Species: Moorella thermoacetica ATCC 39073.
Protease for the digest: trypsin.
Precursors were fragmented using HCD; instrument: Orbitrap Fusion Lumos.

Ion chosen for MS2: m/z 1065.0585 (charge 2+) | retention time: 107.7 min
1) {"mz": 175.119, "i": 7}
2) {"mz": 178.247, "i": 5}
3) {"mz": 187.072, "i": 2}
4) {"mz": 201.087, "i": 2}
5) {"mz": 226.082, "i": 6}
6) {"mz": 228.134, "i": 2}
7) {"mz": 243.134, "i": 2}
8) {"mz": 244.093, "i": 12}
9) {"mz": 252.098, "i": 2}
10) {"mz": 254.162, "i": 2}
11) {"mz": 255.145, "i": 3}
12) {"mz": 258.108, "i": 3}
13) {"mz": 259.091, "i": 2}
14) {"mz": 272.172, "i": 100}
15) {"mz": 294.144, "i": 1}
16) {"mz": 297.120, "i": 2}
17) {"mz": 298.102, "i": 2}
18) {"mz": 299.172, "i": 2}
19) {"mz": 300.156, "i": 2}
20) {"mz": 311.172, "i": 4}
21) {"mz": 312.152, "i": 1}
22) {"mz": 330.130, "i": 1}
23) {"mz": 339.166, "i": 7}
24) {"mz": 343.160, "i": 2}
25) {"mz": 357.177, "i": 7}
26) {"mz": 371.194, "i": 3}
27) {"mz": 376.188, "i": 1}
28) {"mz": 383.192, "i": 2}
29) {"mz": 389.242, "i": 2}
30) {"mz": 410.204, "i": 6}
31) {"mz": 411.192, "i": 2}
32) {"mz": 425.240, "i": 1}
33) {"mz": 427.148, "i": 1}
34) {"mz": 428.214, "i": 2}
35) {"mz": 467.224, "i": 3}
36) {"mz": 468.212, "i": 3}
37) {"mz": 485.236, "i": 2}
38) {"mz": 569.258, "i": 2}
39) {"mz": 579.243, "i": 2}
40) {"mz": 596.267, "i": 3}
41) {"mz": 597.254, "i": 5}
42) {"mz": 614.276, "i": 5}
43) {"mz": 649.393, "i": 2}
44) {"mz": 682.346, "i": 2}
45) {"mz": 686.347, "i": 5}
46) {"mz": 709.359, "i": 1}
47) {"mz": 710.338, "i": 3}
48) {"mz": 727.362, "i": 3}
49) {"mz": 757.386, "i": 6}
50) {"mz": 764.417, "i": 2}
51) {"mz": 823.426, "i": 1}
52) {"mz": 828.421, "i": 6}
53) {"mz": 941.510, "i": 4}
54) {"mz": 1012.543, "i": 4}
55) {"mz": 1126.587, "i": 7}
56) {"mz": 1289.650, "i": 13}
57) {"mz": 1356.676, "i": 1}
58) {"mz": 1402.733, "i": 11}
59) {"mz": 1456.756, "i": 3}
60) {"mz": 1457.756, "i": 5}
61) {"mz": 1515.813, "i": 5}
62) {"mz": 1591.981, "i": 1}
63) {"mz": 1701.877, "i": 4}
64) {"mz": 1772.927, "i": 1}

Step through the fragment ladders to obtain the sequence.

In neutral form, the 2+ precursor at m/z 1065.0585 has a mass of 2128.102 Da.

Take water plus a proton (19.018) as the start and read the y series from the C-terminus:
y1 175.119: +156.101 = R
y2 272.172: +97.053 = P
y(n) 686.347: +414.175 = a gap of unknown composition
y(n) 757.386: +71.039 = A
y(n) 828.421: +71.035 = A
y(n) 941.510: +113.089 = L/I
y(n) 1012.543: +71.033 = A
y(n) 1126.587: +114.044 = N
y(n) 1289.650: +163.063 = Y
y(n) 1402.733: +113.083 = L/I
y(n) 1515.813: +113.080 = L/I
y(n) 1701.877: +186.064 = possibly W, or A + D, or E + G (order not shown)
y(n) 1772.927: +71.050 = A
From the final y ion to the full peptide (MH+): 356.18 = a gap of unknown composition

b series, read from the N-terminus, starting from a proton (1.007):
b2 244.093: +243.086 = possibly D + Q, or E + N, or G + W (order not shown)
b3 357.177: +113.084 = L/I
b4 428.214: +71.037 = A
b5 485.236: +57.022 = G
b6 614.276: +129.040 = E
b7 727.362: +113.086 = L/I

Putting the steps together: [243.086 Da]LAGELLYNALAA[414.175 Da]PR. This is not a full sequence. L = Leu or Ile.

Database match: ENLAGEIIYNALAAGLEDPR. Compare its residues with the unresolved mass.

The gap of 243.086 is EN, calculated 243.086.
The gap of 414.175 is GLED, calculated 414.175.
Whole peptide: calculated 2128.080 Da, measured 2128.102.

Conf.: 0.90
Peak identities:
y1	175.119
GE internal	187.072
b2-H2O	226.082
NL internal	228.134
EI internal	243.134
b2	244.093
y2-H2O	254.162
y2-NH3	255.145
AGE internal	258.108
y2	272.172
NLA internal	299.172
GEI internal	300.156
b3-H2O	339.166
b3	357.177
LAGE internal	371.194
b4-H2O	410.204
b4-NH3	411.192
b4	428.214
b5-H2O	467.224
b5-NH3	468.212
b5	485.236
b6-H2O	596.267
b6-NH3	597.254
b6	614.276
y6	686.347
b7-NH3	710.338
b7	727.362
y7	757.386
b8-NH3	823.426
y8	828.421
y9	941.510
y10	1012.543
y11	1126.587
y12	1289.650
y13	1402.733
y14	1515.813
y16	1701.877
y17	1772.927